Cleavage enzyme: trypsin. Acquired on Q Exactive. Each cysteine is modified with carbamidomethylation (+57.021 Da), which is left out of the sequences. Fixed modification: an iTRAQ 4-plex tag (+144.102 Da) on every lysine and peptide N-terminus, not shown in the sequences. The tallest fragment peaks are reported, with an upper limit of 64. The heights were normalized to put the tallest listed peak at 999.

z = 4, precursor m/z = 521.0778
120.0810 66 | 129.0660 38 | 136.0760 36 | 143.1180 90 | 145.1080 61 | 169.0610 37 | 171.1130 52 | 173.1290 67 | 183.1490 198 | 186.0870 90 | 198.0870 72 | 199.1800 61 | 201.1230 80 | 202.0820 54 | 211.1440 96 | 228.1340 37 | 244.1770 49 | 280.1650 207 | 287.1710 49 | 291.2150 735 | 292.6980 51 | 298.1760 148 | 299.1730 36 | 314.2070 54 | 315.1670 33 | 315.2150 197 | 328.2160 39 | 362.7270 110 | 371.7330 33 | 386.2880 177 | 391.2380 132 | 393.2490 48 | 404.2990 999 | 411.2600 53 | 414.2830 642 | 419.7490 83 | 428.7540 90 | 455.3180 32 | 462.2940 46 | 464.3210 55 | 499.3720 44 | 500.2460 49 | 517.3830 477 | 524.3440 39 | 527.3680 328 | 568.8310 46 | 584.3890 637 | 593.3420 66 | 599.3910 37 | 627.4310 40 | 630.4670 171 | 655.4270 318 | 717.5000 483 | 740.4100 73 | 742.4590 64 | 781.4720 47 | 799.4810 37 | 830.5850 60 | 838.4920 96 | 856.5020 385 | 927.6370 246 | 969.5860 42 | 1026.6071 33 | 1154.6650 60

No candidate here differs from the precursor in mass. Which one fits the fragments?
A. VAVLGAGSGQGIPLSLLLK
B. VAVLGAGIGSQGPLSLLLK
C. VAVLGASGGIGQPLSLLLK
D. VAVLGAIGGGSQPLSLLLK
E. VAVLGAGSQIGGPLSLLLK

C, which is VAVLGASGGIGQPLSLLLK. Looking at matched b and y ions, we get 17 for A, 16 for B, 20 for C, 16 for D and 16 for E.

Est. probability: 0.99
Ion assignments: 129.0660 [int. GA]; 143.1180 [int. AV-28]; 145.1080 [tag ion]; 171.1130 [int. AV]; 173.1290 [int. LS-28]; 183.1490 [int. PL-28]; 186.0870 [int. GQ]; 201.1230 [int. LS]; 202.0820 [int. SGG]; 211.1440 [int. PL]; 228.1340 [int. GGI]; 244.1770 [b1]; 280.1650 [int. PLS-18]; 291.2150 [y1]; 298.1760 [int. PLS]; 299.1730 [int. IGQ]; 314.2070 [int. LSL]; 315.1670 [int. SGGI]; 315.2150 [b2]; 386.2880 [a3]; 404.2990 [y2]; 411.2600 [int. PLSL]; 414.2830 [b3]; 455.3180 [y7-18^2]; 464.3210 [y7^2]; 499.3720 [y3-18]; 517.3830 [y3]; 524.3440 [int. PLSLL]; 527.3680 [b4]; 584.3890 [b5]; 627.4310 [a6]; 630.4670 [y4]; 655.4270 [b6]; 717.5000 [y5]; 742.4590 [b7]; 781.4720 [b8-18]; 799.4810 [b8]; 830.5850 [y6]; 838.4920 [b9-18]; 856.5020 [b9]; 927.6370 [y7]; 969.5860 [b10]; 1026.6071 [b11]; 1154.6650 [b12]